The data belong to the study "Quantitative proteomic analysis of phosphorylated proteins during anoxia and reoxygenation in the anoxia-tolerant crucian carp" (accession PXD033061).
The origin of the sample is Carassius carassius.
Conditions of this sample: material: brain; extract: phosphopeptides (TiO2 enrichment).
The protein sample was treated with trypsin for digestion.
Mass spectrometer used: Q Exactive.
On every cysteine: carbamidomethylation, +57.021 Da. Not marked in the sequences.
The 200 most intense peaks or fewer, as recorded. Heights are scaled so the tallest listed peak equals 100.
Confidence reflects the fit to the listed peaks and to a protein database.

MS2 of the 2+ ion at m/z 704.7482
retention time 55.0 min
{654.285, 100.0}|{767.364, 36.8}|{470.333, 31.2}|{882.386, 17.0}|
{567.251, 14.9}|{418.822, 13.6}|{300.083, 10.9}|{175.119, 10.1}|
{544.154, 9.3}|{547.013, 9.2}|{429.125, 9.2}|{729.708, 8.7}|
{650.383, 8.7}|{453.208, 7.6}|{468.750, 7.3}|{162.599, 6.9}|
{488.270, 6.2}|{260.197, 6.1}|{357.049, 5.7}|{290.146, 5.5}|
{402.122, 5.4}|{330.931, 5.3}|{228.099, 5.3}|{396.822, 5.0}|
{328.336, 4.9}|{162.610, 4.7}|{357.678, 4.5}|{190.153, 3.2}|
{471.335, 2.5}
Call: DS[Phospho]DEDLSNYDR
Reliability: firm, 99%
Modifications: phosphorylation on S2
Elemental formula: C52H78N15O29P
Calculated monoisotopic mass: 1407.4827 Da
Matched intensity: 61%
Cleavages seen: 7 of 10
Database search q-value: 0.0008
Order not fixed by the main ion series: D1-E4
Annotated peaks: {"175.119": "y1", "290.146": "y2", "453.208": "y3", "567.251": "y4", "654.285": "y5", "767.364": "y6", "882.386": "y7", "300.083": "b3-H3PO4", "429.125": "b4-H3PO4", "544.154": "b5-H3PO4"}